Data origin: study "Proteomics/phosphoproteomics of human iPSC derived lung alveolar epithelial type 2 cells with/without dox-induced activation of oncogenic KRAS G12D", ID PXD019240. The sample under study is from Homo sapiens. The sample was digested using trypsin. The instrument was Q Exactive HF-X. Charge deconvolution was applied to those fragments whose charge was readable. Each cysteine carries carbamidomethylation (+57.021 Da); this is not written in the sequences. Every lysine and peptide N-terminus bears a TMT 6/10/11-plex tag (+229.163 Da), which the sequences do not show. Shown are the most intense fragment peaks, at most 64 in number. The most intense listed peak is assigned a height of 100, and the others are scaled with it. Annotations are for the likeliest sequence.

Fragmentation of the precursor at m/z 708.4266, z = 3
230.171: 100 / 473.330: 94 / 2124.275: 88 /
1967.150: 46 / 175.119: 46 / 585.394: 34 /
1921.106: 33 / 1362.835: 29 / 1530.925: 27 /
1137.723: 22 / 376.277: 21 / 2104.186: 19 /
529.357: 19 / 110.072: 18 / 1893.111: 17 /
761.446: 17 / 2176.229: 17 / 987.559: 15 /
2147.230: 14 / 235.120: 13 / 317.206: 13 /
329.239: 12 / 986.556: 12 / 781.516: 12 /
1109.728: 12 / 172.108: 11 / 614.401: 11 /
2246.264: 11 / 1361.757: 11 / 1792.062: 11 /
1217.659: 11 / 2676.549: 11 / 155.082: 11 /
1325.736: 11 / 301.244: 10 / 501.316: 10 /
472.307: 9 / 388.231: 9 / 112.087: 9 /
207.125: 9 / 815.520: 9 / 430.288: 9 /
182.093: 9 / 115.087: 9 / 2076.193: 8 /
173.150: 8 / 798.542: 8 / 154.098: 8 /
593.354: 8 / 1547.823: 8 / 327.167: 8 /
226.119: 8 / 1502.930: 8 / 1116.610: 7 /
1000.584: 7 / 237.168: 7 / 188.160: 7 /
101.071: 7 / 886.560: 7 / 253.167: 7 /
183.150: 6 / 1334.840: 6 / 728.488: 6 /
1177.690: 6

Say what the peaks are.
{"175.119": "y1", "593.354": "y5", "761.446": "y7", "986.556": "y9", "1325.736": "y12", "317.206": "b1", "430.288": "b2", "529.357": "b3", "798.542": "b5", "1137.723": "b8", "1362.835": "b10", "1530.925": "b12", "781.516": "b5-NH3", "1109.728": "a8", "1334.840": "a10", "1502.930": "a12", "101.071": "imm Q", "110.072": "imm H", "112.087": "imm R-NH3", "230.171": "cleaved tag"}

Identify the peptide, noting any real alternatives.
SIVIRPLEPQPAPHLAR [secure]

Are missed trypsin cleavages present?
No missed cleavages.

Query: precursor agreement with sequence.
Referenced to the computed m/z of 708.4265, the error is +0.1 ppm.

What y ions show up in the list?
y1, y5, y7, y9 and y12.